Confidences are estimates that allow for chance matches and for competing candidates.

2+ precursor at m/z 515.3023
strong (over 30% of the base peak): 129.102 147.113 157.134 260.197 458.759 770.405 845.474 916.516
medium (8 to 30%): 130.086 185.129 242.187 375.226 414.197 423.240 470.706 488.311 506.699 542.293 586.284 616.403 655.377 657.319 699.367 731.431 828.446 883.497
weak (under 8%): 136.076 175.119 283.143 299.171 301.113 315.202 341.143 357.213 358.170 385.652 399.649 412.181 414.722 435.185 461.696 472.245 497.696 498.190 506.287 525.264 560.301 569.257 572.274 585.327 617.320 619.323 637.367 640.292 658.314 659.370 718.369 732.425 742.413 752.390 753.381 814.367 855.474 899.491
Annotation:
y1 +K 147.113
y2 +I 260.197
y3 +D 375.226
y4 +I 488.311
y5 +K 616.403
y6 +D 731.431
y7 +N 845.474
y7^2 423.240
y8 +A 916.516
y8^2 458.759
b2 +LA 185.129
b3 +N 299.171
b4 +D 414.197
b5 +K 542.293
b6 +I 655.377
b7 +D 770.405
b8 +I 883.497
y1-18 129.102
y1-17 130.086
y2-18 242.187
y3-18 357.213
y7-17 828.446
y8-17 899.491
b5-17 525.264
b6-18 637.367
b7-18 752.390
b7-17 753.381
a2 157.134
a7 742.413
int(AND) 301.113
int(NDK) 358.170
Peptide call: LANDKIDIK
Probability: 99%
PTMs: none
Calculated monoisotopic mass: 1028.5866 Da
Bonds covered: 8 of 8
Protein match: Periplasmic chaperone PpiD (Celly_0796, F0RCF1)
Protein's organism: Cellulophaga lytica

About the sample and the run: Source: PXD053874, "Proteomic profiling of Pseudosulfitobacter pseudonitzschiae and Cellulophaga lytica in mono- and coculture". The study covers Cellulophaga lytica and Pseudosulfitobacter pseudonitzschiae. Cleaved with trypsin. Fragment spectra were generated by HCD and measured on Orbitrap Exploris 480.